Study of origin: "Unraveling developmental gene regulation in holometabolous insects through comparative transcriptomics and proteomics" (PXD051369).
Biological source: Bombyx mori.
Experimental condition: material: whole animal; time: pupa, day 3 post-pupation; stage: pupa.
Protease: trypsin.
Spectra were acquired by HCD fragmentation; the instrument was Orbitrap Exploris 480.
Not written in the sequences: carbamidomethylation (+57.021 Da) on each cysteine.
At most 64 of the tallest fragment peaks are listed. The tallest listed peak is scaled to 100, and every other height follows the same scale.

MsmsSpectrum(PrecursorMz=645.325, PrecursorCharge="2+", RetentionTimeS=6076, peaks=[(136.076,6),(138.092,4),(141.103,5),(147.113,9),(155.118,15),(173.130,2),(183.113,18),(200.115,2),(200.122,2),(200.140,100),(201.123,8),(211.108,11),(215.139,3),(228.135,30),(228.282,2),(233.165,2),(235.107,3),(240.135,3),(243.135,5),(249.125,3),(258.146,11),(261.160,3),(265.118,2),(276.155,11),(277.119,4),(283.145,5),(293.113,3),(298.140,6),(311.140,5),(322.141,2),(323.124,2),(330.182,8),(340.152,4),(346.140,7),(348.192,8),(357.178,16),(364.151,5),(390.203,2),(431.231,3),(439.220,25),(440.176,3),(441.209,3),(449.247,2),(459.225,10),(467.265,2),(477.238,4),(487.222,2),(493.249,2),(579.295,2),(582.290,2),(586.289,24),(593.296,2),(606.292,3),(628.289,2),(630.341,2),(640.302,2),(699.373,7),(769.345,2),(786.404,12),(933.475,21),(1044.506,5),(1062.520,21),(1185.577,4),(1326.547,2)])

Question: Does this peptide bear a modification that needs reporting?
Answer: No, nothing to report.

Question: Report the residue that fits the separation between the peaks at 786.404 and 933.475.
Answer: Observed difference: 147.071. Matching residue: phenylalanine (F). Residue mass: 147.068.

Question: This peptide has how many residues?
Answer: 10 residues in total.

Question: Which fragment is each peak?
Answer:
147.113: y1 +K
276.155: y2 +E
439.220: y3 +Y
586.289: y4 +F
699.373: y5 +I
786.404: y6 +S
933.475: y7 +F
1062.520: y8 +E
228.135: b2 +NL
357.178: b3 +E
258.146: y2-H2O
1044.506: y8-H2O
579.295: y9-H2O++
211.108: b2-NH3
340.152: b3-NH3
487.222: b4-NH3
200.140: a2
173.130: internal-SI-CO
183.113: internal-SI-H2O
201.123: internal-SI
215.139: internal-LE-CO
233.165: internal-IF-CO
235.107: internal-FS
243.135: internal-LE
249.125: internal-EF-CO
261.160: internal-IF
265.118: internal-YE-CO
277.119: internal-EF
283.145: internal-FY-CO
293.113: internal-YE
311.140: internal-FY
330.182: internal-FSI-H2O
346.140: internal-EFS-H2O
348.192: internal-FSI
364.151: internal-EFS
390.203: internal-LEF
477.238: internal-LEFS
136.076: immonium Y

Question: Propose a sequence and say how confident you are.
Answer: NLEFSIFYEK - 99%

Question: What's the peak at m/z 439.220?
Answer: The peak at m/z 439.220 is assigned to y3, which represents the last 3 residues (YEK), charge 1+.

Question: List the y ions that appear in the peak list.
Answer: y1, y2, y3, y4, y5, y6, y7 and y8.